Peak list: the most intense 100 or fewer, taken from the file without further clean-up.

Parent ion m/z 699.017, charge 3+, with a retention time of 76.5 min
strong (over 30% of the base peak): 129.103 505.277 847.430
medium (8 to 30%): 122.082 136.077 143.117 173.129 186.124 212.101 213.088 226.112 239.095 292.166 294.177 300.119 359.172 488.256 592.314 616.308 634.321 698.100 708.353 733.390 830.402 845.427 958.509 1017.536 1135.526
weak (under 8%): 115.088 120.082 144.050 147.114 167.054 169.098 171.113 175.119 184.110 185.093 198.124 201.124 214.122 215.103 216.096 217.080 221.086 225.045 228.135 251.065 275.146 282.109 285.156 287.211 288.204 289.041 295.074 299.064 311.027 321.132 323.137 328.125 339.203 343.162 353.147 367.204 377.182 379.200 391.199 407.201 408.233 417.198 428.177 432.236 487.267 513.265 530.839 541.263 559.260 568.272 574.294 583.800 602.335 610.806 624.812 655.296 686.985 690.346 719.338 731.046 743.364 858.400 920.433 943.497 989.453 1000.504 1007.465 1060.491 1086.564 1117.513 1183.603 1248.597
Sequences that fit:
1. YKSITDPDSAGLNVEPNFK (confidence 0.99)
Calculated mass: 2094.0269 Da
Share of listed intensity explained: 66%
Cleavages seen: 14 of 18
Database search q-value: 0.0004
Precursor neutral mass: 2094.029 Da
Order not fixed by the main ion series: Y1-K2, I4-D6, P7-D8
Annotation: 120.082 [immonium F] | 129.103 [y1-H2O] | 136.077 [immonium Y] | 143.117 [int GL-CO] | 147.114 [y1] | 171.113 [int GL] | 173.129 [int SI-CO] | 185.093 [int DP-CO] | 201.124 [int SI] | 213.088 [int DP] | 216.096 [int SAG] | 217.080 [int TD] | 228.135 [int LN] | 282.109 [int PDS-H2O] | 285.156 [int GLN] | 292.166 [b2] | 294.177 [y2] | 300.119 [int PDS] | 343.162 [int NVE] | 359.172 [int PNF] | 367.204 [y6 2+] | 379.200 [b3] | 391.199 [y3-NH3] | 408.233 [y3] | 417.198 [int SITD] | 428.177 [int PDSAG] | 487.267 [y4-H2O] | 488.256 [y4-NH3] | 505.277 [y4] | 541.263 [int PDSAGL] | 559.260 [b11-H2O 2+] | 568.272 [b11 2+] | 616.308 [y5-H2O] | 624.812 [b12 2+] | 634.321 [y5] | 690.346 [b6-H2O] | 708.353 [b6] | 733.390 [y6] | 830.402 [y7-NH3] | 847.430 [y7] | 920.433 [b8] | 943.497 [y8-NH3] | 989.453 [b9-H2O] | 1000.504 [y9-NH3] | 1007.465 [b9] | 1017.536 [y9] | 1060.491 [b10-H2O] | 1117.513 [b11-H2O] | 1135.526 [b11] | 1248.597 [b12]

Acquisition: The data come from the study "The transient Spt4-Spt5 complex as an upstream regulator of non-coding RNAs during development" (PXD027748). Sample species: Paramecium tetraurelia. The sample: material: whole-cell extract; time: beginning of sexual cycle (meiosis); medium: WGP medium, then starved; extract: anti-FLAG immunoprecipitate. The peptides come from proteins digested with trypsin. Acquired on Q Exactive.